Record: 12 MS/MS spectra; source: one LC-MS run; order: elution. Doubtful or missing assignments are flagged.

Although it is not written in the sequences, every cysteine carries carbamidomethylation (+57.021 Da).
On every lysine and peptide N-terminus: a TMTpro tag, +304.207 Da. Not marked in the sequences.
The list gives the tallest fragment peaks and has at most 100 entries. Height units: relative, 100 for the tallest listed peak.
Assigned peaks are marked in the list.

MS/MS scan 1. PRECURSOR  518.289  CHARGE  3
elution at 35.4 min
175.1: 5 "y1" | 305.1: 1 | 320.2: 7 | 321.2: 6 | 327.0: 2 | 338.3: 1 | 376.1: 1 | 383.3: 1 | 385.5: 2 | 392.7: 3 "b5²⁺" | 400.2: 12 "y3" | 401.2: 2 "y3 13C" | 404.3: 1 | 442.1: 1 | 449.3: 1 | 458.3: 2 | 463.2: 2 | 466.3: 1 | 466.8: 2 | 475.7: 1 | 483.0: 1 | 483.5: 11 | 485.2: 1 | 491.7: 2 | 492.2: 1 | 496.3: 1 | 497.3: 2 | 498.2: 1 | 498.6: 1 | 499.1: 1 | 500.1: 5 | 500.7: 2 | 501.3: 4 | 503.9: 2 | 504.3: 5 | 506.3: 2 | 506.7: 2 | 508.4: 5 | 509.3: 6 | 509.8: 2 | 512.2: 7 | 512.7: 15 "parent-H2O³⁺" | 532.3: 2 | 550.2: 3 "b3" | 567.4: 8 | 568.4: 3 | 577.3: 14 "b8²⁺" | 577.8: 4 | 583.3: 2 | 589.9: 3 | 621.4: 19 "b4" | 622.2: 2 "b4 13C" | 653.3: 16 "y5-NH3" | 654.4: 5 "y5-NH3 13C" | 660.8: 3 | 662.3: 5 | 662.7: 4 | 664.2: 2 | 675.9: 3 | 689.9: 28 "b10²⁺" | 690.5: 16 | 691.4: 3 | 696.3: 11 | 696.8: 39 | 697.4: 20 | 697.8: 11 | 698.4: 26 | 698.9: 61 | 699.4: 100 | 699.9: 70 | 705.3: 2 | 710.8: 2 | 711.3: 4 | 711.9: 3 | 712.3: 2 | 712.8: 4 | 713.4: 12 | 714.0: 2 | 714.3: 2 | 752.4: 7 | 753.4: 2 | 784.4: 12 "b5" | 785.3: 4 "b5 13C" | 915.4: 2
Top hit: ASSAYVNRPQR - very strong, 99%

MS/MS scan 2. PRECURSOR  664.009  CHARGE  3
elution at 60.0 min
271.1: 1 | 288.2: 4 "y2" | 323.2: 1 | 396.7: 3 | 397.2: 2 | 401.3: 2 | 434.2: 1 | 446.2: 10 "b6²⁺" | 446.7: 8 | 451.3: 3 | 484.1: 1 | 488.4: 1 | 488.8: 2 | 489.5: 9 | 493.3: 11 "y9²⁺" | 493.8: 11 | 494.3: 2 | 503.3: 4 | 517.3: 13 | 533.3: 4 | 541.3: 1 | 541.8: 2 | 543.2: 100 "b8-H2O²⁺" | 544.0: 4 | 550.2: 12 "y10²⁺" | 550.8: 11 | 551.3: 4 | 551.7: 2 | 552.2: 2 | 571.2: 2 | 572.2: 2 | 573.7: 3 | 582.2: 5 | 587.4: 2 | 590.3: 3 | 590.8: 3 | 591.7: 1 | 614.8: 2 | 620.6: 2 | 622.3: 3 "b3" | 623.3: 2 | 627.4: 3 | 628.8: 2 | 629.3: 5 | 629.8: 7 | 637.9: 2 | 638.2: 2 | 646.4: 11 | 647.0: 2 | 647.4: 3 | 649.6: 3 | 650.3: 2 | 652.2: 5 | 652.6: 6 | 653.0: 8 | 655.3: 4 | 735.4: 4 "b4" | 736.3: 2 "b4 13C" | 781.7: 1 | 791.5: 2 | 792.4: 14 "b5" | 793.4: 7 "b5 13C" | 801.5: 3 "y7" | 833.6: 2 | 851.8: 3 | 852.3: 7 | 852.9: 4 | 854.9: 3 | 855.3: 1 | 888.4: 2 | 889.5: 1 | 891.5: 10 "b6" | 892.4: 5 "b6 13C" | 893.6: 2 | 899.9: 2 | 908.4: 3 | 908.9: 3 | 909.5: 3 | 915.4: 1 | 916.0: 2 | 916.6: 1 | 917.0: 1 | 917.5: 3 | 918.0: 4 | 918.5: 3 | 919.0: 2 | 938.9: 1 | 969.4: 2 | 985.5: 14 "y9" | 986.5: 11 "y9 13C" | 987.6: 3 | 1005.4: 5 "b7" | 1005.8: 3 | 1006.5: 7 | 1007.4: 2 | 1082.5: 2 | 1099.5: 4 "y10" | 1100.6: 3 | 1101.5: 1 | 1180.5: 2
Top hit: DSDLGVNPSNDGNIIR - very strong, 99%

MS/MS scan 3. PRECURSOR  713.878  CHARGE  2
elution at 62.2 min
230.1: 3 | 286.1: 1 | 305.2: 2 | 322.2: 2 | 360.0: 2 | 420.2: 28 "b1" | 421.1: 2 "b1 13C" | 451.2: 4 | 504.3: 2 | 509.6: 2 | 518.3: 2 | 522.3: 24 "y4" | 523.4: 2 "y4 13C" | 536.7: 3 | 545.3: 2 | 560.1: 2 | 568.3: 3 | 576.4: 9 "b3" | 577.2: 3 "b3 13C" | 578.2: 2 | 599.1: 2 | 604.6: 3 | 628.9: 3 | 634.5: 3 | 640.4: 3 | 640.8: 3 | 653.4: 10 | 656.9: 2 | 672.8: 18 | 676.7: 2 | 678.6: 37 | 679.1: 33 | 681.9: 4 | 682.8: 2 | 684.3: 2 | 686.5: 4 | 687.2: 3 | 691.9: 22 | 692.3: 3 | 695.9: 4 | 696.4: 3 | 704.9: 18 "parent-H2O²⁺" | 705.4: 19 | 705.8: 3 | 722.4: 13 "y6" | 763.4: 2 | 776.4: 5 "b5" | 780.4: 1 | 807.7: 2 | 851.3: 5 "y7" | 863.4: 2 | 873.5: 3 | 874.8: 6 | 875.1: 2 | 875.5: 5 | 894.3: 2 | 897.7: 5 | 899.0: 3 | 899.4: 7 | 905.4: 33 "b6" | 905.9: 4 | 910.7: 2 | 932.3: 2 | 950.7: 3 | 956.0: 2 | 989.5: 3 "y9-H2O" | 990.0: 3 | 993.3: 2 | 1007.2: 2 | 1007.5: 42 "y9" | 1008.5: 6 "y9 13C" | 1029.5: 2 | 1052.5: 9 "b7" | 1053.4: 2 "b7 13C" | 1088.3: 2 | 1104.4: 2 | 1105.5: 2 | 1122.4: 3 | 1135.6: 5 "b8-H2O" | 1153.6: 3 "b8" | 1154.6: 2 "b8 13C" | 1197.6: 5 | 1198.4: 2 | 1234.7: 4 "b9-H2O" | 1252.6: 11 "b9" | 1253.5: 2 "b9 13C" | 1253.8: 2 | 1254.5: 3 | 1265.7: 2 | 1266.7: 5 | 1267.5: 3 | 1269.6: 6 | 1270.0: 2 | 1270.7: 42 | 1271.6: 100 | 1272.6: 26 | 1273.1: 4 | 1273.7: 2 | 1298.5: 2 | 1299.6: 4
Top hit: DGVEAEFTVR - very strong, 99%

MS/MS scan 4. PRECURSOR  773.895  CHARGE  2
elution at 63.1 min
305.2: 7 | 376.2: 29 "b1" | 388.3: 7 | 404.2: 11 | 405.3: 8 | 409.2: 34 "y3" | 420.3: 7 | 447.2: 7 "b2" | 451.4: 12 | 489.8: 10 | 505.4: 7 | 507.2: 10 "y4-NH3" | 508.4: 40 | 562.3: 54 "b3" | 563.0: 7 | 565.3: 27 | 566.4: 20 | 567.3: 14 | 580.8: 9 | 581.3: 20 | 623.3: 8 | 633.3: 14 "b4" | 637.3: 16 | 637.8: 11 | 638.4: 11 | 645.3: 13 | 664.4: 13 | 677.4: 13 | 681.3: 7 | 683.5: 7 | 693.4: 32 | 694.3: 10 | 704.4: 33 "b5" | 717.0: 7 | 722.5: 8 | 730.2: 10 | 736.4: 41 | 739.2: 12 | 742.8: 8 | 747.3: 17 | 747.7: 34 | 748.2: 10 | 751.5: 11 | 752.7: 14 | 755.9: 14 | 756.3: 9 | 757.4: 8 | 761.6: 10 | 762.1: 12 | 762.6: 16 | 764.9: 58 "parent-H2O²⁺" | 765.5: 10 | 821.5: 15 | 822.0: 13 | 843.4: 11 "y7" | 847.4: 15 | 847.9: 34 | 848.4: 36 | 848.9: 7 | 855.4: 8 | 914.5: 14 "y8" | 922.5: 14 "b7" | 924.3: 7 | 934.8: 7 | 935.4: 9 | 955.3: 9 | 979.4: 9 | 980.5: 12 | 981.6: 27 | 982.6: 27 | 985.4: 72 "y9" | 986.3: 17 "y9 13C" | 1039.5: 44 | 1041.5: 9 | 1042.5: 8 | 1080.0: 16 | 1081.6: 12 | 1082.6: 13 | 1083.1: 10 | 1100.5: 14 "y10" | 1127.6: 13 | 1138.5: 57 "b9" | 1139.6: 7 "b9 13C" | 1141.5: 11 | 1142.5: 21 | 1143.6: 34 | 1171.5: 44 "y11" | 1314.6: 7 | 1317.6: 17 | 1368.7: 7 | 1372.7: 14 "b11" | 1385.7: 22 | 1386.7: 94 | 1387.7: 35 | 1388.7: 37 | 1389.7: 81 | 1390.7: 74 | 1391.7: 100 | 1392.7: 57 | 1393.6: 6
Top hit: AADAAAFTDAYR - very strong, 99%

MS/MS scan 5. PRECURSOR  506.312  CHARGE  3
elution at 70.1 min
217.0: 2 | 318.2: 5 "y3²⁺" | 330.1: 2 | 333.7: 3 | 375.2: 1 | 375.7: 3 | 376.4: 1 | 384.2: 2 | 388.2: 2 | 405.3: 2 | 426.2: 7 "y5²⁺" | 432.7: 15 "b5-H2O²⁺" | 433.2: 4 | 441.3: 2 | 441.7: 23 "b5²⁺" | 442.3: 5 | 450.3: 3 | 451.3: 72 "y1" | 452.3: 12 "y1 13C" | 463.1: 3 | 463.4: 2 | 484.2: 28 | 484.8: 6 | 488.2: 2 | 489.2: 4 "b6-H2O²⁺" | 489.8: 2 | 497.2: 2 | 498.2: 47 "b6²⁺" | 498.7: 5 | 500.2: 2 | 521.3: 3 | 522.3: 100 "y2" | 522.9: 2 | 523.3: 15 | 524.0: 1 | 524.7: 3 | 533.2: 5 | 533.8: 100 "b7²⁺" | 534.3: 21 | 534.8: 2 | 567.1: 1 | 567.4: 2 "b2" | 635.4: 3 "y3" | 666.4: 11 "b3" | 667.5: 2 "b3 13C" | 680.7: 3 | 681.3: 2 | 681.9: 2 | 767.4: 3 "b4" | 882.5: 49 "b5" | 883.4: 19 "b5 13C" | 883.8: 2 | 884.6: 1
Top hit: YVVTDIAK - very strong, 99%

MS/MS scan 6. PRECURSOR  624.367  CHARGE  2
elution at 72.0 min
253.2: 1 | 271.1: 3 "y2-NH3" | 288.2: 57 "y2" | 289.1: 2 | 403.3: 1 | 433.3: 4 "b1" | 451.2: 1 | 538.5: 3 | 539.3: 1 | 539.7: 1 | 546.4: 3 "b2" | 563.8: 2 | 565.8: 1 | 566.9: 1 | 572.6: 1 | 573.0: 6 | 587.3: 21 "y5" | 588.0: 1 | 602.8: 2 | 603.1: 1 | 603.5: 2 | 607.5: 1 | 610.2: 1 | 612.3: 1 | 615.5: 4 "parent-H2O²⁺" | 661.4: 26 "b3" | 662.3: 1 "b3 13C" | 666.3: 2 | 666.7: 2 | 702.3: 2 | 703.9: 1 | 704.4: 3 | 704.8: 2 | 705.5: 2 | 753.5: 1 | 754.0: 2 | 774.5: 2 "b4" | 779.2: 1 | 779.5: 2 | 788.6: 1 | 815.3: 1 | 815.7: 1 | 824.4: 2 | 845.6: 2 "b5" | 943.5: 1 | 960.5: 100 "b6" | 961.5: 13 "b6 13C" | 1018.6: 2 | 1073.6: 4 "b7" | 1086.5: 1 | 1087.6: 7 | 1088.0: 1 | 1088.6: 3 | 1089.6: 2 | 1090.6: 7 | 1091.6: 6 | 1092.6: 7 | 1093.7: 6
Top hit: QLDIADLR - very strong, 99%

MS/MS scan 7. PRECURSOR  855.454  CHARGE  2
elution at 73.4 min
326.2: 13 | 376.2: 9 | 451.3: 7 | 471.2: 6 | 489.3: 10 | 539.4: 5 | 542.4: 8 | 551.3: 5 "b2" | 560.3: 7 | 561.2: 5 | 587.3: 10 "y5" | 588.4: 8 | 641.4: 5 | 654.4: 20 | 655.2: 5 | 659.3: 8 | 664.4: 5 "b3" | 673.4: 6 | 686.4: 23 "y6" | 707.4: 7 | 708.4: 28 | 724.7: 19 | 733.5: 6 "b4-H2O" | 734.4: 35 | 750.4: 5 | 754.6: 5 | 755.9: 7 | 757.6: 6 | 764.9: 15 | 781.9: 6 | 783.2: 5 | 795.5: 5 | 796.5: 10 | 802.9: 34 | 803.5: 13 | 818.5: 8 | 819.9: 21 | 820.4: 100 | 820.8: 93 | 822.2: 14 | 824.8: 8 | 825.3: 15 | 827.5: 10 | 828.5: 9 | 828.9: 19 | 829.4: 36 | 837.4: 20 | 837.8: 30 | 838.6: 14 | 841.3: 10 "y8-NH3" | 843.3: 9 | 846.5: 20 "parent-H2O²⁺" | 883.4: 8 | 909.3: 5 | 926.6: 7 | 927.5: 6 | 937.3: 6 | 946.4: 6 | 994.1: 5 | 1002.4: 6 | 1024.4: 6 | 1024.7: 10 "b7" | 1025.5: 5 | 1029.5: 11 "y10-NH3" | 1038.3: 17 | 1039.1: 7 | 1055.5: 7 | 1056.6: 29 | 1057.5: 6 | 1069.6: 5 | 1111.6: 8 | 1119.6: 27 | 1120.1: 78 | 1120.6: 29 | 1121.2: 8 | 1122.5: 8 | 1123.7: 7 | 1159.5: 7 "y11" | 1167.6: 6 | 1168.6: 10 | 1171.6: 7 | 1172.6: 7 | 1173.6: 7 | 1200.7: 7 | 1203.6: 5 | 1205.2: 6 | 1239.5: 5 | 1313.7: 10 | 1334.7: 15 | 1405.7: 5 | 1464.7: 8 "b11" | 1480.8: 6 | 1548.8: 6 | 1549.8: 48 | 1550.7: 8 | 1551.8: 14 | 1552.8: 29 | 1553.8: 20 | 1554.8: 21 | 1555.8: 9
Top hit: FVLSTGDVPEDAR - moderate, 70% / AYDEVWVAGPAAR at M+1 - very weak, 10%
Another sequence also explains some of the peaks.

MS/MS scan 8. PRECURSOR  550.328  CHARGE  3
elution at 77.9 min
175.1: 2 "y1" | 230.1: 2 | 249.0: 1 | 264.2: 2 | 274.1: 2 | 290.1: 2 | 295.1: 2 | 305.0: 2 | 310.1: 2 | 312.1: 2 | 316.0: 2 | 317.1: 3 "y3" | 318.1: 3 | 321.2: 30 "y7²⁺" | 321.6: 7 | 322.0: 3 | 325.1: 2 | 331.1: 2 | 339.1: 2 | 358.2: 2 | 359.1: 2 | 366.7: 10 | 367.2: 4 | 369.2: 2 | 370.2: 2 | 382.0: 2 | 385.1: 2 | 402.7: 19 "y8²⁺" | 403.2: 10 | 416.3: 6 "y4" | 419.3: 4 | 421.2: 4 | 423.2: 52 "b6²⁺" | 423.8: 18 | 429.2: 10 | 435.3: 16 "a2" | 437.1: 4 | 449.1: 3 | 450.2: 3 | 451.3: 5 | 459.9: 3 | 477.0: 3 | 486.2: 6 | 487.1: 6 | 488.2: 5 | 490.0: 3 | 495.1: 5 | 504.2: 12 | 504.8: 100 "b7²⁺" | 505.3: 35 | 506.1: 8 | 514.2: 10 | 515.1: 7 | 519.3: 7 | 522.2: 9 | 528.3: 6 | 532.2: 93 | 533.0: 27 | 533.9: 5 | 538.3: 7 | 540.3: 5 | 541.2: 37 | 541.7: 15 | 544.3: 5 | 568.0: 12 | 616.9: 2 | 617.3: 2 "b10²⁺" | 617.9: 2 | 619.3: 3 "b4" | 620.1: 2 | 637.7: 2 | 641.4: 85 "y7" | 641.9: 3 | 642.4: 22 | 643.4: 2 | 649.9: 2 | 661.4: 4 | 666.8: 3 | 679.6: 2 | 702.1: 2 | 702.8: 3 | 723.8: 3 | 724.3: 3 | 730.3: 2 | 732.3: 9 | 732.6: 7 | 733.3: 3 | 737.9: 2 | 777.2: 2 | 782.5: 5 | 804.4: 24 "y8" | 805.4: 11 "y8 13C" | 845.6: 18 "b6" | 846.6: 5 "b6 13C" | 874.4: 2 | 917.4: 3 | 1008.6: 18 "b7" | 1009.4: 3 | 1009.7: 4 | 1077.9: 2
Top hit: TGVGLLYPGAVAAR - very strong, 99%

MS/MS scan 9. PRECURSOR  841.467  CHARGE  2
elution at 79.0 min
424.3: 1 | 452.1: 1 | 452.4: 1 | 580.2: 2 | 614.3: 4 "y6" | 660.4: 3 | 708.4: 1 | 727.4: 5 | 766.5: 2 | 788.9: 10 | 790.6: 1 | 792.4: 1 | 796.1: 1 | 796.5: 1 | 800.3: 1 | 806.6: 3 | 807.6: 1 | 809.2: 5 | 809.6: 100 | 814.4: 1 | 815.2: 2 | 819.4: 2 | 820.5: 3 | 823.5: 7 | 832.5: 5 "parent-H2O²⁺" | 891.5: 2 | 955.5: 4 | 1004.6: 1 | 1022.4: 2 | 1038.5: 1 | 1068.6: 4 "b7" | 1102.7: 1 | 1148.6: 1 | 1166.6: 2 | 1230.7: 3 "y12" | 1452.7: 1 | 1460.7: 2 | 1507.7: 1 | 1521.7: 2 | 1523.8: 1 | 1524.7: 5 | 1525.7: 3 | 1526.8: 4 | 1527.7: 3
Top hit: FGAM[+15.9949]VEIPSAALR - strong, 90%

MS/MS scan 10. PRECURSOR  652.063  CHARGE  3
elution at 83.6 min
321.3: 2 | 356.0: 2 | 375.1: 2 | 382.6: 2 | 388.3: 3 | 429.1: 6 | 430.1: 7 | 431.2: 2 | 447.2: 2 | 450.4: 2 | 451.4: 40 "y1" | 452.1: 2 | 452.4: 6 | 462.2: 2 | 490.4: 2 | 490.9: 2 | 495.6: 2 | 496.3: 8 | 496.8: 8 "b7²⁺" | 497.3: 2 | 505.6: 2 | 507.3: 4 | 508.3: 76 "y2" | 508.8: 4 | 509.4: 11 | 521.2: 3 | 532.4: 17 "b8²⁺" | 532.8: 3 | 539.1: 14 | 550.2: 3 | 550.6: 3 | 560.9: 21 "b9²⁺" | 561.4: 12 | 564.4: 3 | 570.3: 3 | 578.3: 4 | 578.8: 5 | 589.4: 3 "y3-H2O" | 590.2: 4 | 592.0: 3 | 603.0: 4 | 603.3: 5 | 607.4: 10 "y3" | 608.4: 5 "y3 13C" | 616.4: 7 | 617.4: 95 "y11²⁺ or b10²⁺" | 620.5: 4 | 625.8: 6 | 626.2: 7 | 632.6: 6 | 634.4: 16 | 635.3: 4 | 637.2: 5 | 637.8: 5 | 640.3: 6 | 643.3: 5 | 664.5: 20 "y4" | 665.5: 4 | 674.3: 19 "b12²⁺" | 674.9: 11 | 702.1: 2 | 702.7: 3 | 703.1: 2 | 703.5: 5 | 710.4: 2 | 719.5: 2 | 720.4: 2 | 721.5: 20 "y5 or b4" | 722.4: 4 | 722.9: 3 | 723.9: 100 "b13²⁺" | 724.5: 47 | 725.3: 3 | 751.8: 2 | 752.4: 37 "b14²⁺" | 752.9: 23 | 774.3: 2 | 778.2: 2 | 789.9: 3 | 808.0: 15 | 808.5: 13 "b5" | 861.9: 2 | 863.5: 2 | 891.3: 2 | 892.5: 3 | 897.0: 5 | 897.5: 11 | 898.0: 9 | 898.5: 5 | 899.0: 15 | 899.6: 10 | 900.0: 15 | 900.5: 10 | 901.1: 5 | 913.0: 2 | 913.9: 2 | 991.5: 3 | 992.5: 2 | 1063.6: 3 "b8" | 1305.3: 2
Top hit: VM[+15.9949]AVSALAGIGGVGK - very strong, 99%

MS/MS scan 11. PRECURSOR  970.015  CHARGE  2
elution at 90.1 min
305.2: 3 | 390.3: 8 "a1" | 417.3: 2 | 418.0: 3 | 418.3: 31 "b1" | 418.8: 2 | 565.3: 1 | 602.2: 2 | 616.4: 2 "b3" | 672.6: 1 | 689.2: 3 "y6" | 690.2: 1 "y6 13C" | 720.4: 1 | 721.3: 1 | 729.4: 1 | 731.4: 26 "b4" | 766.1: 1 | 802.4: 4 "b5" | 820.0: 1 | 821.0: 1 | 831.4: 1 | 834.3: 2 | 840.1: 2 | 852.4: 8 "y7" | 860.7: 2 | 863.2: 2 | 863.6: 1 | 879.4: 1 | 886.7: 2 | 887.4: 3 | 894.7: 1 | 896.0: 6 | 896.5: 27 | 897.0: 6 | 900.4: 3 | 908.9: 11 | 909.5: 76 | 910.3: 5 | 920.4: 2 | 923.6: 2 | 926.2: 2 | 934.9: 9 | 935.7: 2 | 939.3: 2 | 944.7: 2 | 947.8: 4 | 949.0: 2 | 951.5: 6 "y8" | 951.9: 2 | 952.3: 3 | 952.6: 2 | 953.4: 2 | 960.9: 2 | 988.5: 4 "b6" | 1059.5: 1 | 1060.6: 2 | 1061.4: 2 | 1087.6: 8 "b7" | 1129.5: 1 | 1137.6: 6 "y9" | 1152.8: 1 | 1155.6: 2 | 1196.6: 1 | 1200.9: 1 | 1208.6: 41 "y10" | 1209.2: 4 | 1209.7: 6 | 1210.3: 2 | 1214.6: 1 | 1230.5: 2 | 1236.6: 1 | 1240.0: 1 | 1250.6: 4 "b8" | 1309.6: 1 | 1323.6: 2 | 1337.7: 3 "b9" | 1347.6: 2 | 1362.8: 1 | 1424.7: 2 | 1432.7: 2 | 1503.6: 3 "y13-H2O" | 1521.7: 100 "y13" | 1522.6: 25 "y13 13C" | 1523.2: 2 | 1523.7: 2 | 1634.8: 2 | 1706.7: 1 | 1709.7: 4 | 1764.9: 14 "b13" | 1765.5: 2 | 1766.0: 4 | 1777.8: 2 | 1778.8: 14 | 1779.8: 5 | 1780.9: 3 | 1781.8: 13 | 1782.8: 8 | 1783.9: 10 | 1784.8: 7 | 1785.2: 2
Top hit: LPTDAWVYSLQADR - very strong, 99%

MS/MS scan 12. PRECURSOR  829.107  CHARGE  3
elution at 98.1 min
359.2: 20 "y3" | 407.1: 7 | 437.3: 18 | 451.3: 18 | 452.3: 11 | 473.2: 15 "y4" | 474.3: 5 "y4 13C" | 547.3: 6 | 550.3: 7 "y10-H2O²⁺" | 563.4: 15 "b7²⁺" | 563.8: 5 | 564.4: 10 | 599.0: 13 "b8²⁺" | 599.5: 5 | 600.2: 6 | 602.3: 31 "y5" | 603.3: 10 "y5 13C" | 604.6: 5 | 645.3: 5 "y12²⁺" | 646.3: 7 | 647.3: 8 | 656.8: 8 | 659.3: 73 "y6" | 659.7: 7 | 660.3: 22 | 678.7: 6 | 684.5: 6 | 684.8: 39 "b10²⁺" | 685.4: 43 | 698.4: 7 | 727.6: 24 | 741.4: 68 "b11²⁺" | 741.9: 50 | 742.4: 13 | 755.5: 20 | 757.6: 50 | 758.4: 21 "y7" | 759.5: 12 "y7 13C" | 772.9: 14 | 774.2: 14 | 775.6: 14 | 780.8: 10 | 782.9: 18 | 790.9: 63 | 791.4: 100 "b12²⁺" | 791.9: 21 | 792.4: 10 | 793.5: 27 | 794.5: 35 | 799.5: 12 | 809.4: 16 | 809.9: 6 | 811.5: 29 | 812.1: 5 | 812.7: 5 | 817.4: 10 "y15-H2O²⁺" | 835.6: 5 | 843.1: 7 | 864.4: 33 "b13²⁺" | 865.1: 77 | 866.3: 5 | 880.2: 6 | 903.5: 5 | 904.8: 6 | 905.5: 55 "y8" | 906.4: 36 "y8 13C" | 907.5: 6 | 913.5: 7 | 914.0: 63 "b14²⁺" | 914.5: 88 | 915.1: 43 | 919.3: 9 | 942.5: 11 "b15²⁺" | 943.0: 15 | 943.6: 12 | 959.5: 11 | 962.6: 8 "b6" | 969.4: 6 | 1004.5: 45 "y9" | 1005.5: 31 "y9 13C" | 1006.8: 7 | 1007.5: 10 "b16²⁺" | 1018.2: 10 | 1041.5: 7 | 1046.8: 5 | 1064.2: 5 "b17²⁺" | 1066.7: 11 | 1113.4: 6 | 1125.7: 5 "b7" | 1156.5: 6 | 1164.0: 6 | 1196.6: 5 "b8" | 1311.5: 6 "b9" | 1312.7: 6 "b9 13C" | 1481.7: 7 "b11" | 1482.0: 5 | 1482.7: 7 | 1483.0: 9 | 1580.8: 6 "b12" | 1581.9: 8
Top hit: SLVVMQYADGIVFVGENPSR - very strong, 99%

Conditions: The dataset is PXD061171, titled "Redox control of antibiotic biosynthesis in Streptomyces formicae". The sample was prepared from Streptomyces formicae. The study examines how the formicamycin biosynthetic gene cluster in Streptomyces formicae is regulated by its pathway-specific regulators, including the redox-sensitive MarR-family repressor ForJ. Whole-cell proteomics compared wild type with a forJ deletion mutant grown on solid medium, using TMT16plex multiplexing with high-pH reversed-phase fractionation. Peptides were generated by digestion with trypsin. Acquisition details: instrument Orbitrap Eclipse, fragmentation CID. Expect fragment mass errors of up to 0.5 m/z.